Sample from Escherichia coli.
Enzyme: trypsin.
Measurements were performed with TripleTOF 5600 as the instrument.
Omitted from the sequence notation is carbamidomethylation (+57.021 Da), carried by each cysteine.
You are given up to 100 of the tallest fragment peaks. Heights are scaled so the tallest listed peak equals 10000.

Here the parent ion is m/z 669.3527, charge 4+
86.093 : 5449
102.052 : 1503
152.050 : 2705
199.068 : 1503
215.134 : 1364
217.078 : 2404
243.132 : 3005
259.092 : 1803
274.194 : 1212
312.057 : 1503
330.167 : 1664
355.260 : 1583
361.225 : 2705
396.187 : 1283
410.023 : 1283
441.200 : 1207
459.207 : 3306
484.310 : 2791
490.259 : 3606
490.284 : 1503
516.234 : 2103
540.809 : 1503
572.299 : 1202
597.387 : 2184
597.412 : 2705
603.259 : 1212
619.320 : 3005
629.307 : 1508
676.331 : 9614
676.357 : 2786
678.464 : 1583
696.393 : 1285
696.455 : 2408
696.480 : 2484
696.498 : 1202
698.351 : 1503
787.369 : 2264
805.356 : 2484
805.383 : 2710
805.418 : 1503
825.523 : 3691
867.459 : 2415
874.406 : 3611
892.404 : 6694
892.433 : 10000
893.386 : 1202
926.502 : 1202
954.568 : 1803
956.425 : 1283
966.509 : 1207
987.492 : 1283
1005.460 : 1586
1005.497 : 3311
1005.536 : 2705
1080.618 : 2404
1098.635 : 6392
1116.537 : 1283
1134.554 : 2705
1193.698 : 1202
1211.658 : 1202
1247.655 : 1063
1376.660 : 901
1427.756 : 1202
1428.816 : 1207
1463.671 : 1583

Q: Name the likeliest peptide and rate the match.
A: KLIELVEESGISELEISEGEESVR [99%]

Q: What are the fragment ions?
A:
- 361.23: y3
- 490.26: y4
- 676.33: y6
- 805.36: y7
- 892.40: y8
- 1005.50: y9
- 1376.66: y12
- 1463.67: y13
- 484.31: b4
- 597.39: b5
- 696.46: b6
- 825.52: b7
- 954.57: b8
- 1427.76: b13
- 787.37: y7-H2O
- 874.41: y8-H2O
- 987.49: y9-H2O
- 1116.54: y10-H2O
- 678.46: b6-H2O
- 540.81: b10-H2O^2+
- 1193.70: b11-H2O
- 926.50: b17-H2O^2+
- 243.13: int(IE)
- 259.09: int(EE)
- 330.17: int(ISE)
- 459.21: int(SELE)
- 86.09: imm L/I

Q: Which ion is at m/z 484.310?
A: Assignment for m/z 484.310: b4, i.e. the first 4 residues (KLIE), charge 1+.